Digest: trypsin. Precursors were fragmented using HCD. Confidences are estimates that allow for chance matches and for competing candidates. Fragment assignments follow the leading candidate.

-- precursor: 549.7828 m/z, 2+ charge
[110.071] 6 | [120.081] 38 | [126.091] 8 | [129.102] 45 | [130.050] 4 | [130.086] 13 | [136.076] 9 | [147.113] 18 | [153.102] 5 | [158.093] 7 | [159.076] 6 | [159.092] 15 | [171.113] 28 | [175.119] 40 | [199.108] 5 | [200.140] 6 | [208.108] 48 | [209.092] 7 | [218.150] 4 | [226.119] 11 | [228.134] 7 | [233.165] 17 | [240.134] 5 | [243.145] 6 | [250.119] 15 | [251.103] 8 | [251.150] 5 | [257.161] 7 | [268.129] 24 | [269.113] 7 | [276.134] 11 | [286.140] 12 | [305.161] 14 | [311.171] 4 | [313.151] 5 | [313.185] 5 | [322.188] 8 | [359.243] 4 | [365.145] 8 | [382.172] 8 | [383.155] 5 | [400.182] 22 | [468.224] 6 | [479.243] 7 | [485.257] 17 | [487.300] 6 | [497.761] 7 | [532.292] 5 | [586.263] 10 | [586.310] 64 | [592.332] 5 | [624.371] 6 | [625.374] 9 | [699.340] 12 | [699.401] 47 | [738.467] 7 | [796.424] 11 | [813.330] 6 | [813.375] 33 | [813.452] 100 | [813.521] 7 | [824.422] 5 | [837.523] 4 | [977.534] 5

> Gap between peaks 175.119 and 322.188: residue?
Measured gap 147.069 versus residue mass 147.068: a match to phenylalanine (F).

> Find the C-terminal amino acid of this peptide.
Arginine, R.

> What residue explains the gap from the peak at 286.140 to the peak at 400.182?
The residue matching the gap of 114.042 is asparagine (N), residue mass 114.043.

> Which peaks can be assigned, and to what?
175.119 y1, 322.188 y2, 485.257 y3, 286.140 b2, 400.182 b3, 158.093 y1-NH3, 305.161 y2-NH3, 468.224 y3-NH3, 268.129 b2-H2O, 269.113 b2-NH3, 382.172 b3-H2O, 383.155 b3-NH3, 130.050 a1, 120.081 immonium F, 136.076 immonium Y

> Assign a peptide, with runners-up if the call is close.
- [Acetyl]-DKNITYFR (almost certain)